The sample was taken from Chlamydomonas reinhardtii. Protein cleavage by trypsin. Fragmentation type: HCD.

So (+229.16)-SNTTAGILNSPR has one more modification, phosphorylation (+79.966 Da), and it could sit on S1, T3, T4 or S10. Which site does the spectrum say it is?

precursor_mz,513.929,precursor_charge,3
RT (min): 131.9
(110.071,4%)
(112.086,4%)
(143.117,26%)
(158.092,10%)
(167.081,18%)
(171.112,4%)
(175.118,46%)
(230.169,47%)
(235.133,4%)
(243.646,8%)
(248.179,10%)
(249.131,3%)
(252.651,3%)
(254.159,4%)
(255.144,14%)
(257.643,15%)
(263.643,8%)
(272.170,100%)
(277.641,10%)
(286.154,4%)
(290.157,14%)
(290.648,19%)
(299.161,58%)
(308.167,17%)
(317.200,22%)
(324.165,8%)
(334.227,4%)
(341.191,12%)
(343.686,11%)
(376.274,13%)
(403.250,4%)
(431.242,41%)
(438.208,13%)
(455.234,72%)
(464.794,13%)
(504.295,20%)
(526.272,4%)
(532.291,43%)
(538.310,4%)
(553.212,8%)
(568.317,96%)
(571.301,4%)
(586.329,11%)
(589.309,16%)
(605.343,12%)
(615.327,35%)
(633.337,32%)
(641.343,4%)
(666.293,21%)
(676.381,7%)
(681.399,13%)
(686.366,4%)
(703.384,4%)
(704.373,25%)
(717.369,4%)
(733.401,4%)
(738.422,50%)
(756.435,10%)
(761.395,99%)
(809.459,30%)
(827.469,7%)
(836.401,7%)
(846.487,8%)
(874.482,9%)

b4 at 633.337, b5 at 704.373 and b6 at 761.395 can be matched with the modification on S10, but not with it on T4. The evidence from b3 at 532.291, b4 at 633.337 and b6 at 761.395 fits S10 and not T3. Checked against b2 at 431.242, b3 at 532.291 and b6 at 761.395: S10 fits, no fit for S1. Assigned site S10: (+229.16)-SNTTAGILNS(+79.97)PR.

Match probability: 99%
Peak assignments: y1 (175.118); y2 (272.170); y4 (553.212); y5 (666.293); y7 (836.401); b1 (317.200); b2 (431.242); b3 (532.291); b4 (633.337); b5 (704.373); b6 (761.395); b7 (874.482); y1-NH3 (158.092); y2-H2O (254.159); y2-NH3 (255.144); y3-H3PO4 (341.191); y4-H3PO4 (455.234); y5-H3PO4 (568.317); y6-H3PO4 (681.399); y7-H3PO4 (738.422); y8-H3PO4 (809.459); b4-H2O (615.327); b5-H2O (686.366); a2 (403.250); a3 (504.295); a4 (605.343); a5 (676.381); a6 (733.401); a7 (846.487); int(GI-CO) (143.117); int(GI) (171.112); Imm-R-NH3 (112.086); tag ion (230.169)